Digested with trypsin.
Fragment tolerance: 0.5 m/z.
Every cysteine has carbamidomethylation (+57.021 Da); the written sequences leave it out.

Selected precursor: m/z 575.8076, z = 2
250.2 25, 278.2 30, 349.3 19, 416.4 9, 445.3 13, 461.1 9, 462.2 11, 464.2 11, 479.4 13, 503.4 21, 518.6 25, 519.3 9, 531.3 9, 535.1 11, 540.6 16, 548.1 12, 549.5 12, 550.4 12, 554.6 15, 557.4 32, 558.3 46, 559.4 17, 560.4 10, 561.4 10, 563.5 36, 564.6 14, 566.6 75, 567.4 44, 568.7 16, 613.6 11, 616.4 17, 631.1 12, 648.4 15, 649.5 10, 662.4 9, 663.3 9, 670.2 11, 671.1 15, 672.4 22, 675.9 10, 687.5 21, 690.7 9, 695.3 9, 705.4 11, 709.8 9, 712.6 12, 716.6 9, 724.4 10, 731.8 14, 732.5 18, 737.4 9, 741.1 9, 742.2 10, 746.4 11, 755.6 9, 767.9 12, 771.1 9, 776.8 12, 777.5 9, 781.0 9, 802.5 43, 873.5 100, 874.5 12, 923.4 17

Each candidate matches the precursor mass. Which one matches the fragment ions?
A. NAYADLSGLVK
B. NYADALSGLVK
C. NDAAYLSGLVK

B; NYADALSGLVK. Matching b and y ions: 9 for A, 12 for B and 7 for C.

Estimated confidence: secure
Marked peaks: 250.2 a2 | 278.2 b2 | 349.3 b3 | 416.4 y4 | 464.2 b4 | 503.4 y5 | 566.6 precursor-H2O 2+ | 616.4 y6 | 648.4 b6 | 687.5 y7 | 802.5 y8 | 873.5 y9 | 874.5 y9 13C